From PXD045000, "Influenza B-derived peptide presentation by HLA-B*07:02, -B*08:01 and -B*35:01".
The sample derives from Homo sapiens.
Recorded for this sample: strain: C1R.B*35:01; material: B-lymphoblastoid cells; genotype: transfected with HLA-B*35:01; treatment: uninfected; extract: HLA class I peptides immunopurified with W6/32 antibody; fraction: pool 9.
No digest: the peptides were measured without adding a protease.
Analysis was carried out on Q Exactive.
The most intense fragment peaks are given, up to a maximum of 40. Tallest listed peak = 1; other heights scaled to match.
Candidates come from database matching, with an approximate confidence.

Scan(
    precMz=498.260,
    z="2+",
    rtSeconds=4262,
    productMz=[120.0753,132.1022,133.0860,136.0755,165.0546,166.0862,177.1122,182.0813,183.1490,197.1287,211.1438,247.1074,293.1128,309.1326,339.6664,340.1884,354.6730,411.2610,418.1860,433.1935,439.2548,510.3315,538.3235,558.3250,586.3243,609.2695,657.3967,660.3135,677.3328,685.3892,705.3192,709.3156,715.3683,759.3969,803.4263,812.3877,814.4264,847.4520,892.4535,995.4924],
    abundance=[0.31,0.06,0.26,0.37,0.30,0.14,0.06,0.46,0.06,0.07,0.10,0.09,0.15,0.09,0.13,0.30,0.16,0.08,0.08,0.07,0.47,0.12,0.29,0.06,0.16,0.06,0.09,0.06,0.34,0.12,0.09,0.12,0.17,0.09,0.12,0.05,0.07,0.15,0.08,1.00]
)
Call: VPLEVFEY
Estimated confidence: 99%
Lower-ranked matches: -
Chemical formula: C49H70N8O14
Intensity explained: 42%
Cleavages seen: 5 of 7
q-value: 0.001
Protein match: Mediator of RNA polymerase II transcription subunit 10 (MED10, Q9BTT4)
Observed mass: 994.505 Da
Matched peaks:
* 182.08 = y1
* 197.13 = b2
* 439.25 = b4
* 538.32 = b5
* 685.39 = b6
* 814.43 = b7
* 293.11 = y2-H2O
* 411.26 = a4
* 510.33 = a5
* 657.40 = a6
* 340.19 = PLE internal
* 586.32 = PLEVF internal
* 715.37 = PLEVFE internal
* 136.08 = imm. Y